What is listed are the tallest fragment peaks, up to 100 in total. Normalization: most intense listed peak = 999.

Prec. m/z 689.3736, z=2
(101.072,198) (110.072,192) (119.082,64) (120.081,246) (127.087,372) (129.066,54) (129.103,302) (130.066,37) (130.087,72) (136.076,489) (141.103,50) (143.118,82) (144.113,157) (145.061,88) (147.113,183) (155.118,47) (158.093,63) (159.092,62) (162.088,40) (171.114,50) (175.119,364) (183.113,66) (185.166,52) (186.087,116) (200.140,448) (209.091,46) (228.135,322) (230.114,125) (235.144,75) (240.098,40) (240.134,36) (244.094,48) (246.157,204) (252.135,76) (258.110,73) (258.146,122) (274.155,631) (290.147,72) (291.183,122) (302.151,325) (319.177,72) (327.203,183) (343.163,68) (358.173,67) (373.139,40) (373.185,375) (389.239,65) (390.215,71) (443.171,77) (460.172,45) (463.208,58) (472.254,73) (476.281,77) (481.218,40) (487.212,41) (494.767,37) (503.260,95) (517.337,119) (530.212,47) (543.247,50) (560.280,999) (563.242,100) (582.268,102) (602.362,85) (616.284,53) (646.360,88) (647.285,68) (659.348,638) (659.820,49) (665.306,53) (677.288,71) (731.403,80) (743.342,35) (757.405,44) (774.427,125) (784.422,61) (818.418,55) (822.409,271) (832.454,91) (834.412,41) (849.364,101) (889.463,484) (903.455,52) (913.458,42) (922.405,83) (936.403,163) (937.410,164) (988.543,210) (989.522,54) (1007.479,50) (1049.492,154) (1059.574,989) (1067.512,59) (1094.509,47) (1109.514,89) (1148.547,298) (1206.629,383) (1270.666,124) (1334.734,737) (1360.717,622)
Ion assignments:
mz,ion
147.11,y_1+
389.24,y_3+
517.34,y_4+
774.43,y_6+
889.46,y_7+
988.54,y_8+
494.77,y_8++
1059.57,y_9+
1206.63,y_10+
319.18,b_2+
390.22,b_3+
989.52,b_8+
129.10,y_1-H2O+
130.09,y_1-NH3+
258.15,y_2-H2O+
757.41,y_6-NH3+
302.15,b_2-NH3+
373.19,b_3-NH3+
472.25,b_4-NH3+
358.17,b_6-NH3++
144.11,a_1+
291.18,a_2+
343.16,int VDQ
101.07,immonium Q
120.08,immonium F
Assignment: K(+43.01)FAVDQEKLEK (prob. 0.90)
Formula: C61H100N16O20 | Calculated monoisotopic mass: 1376.7300 Da | Mass error: +1.9 ppm | Explained intensity: 31% | Backbone bonds with an ion: 8 of 10 | Source protein: Transaldolase (tal, A0A7H8U9B2) | Location: 301-311 | Protein's organism: Enterobacter cloacae | Observed mass: 1376.733 Da | Order taken from the database: Q6-E7, L9-E10

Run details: The sample is from Enterobacter cloacae. Peptides were produced with trypsin as the protease. Data were collected on Q Exactive Plus. These are deconvoluted peaks, so an ion of higher charge, the precursor included, can appear at its 1+ m/z.